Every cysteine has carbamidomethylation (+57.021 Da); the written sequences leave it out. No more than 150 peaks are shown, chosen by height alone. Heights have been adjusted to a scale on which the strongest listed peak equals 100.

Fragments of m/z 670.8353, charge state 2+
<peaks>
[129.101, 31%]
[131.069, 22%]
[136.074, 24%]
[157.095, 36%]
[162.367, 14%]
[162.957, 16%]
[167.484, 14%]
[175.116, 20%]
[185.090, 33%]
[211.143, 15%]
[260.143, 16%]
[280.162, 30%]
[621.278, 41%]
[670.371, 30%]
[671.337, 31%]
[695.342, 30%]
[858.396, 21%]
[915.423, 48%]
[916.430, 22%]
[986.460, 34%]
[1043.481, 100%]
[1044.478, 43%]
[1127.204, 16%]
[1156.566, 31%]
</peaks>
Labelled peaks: y1 at 175.116, y6 at 695.342, y7 at 858.396, y8 at 915.423, y9 at 986.460, y10 at 1043.481, y11 at 1156.566, b2 at 185.090, b3-H2O at 280.162, a2 at 157.095, int PL at 211.143, Y immonium at 136.074, y8 M+1 at 916.430, y10 M+1 at 1044.478
Candidates: {"SPLGAGYSYGVNR": "99%"}
Modified residues: none; Chemical formula: C59H89N17O19; Calculated monoisotopic mass: 1339.6521 Da; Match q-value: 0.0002; Neutral mass: 1339.656 Da; Stretches of unproven order: S1-P2, S8-N12

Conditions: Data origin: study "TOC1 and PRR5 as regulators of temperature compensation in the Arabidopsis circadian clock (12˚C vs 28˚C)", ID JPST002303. The sample was obtained from Arabidopsis thaliana. Proteins were digested with trypsin. Instrument = Orbitrap Exploris 480; fragmentation = HCD.